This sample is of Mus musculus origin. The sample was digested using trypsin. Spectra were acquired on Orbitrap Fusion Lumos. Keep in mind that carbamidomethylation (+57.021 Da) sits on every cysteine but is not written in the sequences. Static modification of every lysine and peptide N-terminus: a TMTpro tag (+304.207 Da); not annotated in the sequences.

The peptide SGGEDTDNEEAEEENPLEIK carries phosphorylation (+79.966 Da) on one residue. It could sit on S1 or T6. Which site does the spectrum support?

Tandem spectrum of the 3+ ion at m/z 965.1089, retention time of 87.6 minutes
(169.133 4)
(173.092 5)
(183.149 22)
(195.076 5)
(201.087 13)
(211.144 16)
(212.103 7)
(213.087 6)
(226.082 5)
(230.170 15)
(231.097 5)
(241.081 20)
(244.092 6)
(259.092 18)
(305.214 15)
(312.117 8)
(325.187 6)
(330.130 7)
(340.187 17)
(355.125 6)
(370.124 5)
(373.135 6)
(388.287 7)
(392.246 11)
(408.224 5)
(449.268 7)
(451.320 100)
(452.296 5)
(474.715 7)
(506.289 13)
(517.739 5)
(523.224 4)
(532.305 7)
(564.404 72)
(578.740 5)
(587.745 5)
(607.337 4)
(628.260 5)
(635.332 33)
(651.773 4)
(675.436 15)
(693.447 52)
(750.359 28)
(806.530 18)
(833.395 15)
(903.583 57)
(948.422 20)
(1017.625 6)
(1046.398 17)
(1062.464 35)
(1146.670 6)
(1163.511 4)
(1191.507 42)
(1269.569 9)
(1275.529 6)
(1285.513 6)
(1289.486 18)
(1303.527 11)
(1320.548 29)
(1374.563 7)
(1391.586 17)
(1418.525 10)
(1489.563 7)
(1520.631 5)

Position of the modification: T6. Written out: SGGEDT(ph)DNEEAEEENPLEIK. b3 at 506.289, b4 at 635.332 and b5 at 750.359 can be explained by T6 but not by S1.

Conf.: confident, 99%
Marked peaks: int(EA-CO) 173.092, int(PL-CO) 183.149, int(EA) 201.087, int(PL) 211.144, int(NP) 212.103, int(NE-H2O) 226.082, int(EE-CO) 231.097, int(EE-H2O) 241.081, int(NE) 244.092, int(EE) 259.092, intact tag 305.214, int(EEA-H2O) 312.117, int(NPL) 325.187, int(EEA) 330.130, int(PLE) 340.187, int(NEE-H2O) 355.125, int(NEE) 373.135, b1 392.246, b2 449.268, y1 451.320, y5++ 452.296, b3 506.289, y2 564.404, a4 607.337, b4 635.332, y3-H2O 675.436, y3 693.447, b5 750.359, y4 806.530, b6-H3PO4 833.395, y5 903.583, b7-H3PO4 948.422, y6 1017.625, b7 1046.398, b8-H3PO4 1062.464, y7 1146.670, b9-H3PO4 1191.507, b9 1289.486, b10-H3PO4 1320.548, b11-H3PO4 1391.586, b10 1418.525, b11 1489.563, b12-H3PO4 1520.631